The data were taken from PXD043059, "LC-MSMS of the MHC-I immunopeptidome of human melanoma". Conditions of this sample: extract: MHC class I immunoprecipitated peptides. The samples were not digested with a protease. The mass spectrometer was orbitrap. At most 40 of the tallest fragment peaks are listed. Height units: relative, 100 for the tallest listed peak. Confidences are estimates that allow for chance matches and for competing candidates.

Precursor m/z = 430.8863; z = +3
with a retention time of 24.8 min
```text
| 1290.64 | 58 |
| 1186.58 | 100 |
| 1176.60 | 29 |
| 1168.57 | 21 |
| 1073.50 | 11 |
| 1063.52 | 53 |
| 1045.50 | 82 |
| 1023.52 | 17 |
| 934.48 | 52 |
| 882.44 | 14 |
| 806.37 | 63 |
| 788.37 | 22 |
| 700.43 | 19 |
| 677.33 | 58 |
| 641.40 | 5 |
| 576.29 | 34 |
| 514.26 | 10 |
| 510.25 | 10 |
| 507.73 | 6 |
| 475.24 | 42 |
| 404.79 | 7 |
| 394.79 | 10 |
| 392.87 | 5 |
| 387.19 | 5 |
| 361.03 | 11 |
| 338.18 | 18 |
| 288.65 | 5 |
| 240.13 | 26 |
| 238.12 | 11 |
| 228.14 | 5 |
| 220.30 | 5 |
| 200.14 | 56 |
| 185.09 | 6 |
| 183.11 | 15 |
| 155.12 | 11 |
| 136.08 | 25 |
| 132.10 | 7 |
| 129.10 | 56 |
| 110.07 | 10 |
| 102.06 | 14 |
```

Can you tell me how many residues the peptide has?
Its length is 10 residues.

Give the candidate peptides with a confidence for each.
* NLEKETTHRY (99%)

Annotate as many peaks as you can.
1045.50 y8-H2O+, 806.37 y6+, 1290.64 prec+, 677.33 y5+, 200.14 a2+, 1063.52 y8+, 934.48 y7+, 475.24 y3+, 576.29 y4+, 1176.60 y9+, 136.08 Imm-Y, 788.37 y6-H2O+, 338.18 y2+, 102.06 Imm-E, 238.12 y3++, 110.07 Imm-H, 387.19 internal EKE, 392.87 y9+++, 288.65 y4++, 228.14 b2+